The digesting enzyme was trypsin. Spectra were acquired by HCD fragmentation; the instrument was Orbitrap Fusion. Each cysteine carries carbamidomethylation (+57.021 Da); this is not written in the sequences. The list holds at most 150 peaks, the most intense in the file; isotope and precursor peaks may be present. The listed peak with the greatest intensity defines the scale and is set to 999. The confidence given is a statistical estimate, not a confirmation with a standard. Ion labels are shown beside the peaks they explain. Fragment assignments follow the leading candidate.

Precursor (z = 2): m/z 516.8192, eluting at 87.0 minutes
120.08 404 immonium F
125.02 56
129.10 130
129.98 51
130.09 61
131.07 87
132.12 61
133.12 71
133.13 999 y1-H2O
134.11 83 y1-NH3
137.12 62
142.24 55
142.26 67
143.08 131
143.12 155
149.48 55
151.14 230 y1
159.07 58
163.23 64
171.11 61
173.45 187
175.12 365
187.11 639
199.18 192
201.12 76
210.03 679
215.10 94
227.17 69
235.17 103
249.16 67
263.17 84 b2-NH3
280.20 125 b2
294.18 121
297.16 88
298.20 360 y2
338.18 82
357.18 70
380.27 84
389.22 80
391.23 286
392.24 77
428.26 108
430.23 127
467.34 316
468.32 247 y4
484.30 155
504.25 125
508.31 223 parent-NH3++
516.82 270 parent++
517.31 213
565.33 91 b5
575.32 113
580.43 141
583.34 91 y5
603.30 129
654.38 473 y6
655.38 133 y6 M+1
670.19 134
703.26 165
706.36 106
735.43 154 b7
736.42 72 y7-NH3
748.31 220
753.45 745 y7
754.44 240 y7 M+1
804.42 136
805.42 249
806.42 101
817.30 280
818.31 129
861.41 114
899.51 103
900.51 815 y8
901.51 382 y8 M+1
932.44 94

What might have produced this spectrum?
K[Label:2H(4)]FVADGIFK[Label:2H(4)]
Certainty: firm

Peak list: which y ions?
y1, y2, y4, y5, y6, y7 and y8.

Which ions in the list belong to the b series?
b2, b5 and b7.